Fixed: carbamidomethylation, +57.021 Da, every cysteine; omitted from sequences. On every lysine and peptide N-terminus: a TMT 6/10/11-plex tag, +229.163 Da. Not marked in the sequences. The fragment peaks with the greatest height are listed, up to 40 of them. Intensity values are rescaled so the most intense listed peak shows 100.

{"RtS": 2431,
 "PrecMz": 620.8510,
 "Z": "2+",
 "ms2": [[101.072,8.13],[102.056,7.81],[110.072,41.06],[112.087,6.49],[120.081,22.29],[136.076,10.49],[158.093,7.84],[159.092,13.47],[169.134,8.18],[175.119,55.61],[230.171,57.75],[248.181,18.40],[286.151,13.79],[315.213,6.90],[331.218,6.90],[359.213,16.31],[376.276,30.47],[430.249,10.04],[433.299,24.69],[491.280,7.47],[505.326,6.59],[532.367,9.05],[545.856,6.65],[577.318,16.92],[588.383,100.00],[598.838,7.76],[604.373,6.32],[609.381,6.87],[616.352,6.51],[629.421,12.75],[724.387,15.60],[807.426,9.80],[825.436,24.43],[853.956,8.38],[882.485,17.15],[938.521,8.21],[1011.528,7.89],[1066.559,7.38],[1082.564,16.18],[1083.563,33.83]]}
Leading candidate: EAFFTIQR
Conf.: 99%
PTMs: only the fixed ones
Mass error: +4.8 ppm
Backbone bonds with an ion: 7 of 7
Protein: Immunoglobulin superfamily member 1 (Igsf1, Q925N6)
Protein positions: 716-723
Organism: Rattus norvegicus
Peaks accounted for: {"y1": 175.119, "y7": 882.485, "b1": 359.213, "b2": 430.249, "b3": 577.318, "b4": 724.387, "b5": 825.436, "b6": 938.521, "y1-NH3": 158.093, "y2-NH3": 286.151, "b5-H2O": 807.426, "a1": 331.218, "Imm-Q": 101.072, "Imm-E": 102.056, "Imm-R-NH3": 112.087, "Imm-F": 120.081, "intact tag": 230.171}

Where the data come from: The sample originates from Rattus norvegicus. Recorded for this sample: material: adenohypophysis; multiplexed conditions: negative control and GnRH (gonadorelin) treated. Digested with trypsin. Instrument and fragmentation method: Q Exactive HF, HCD.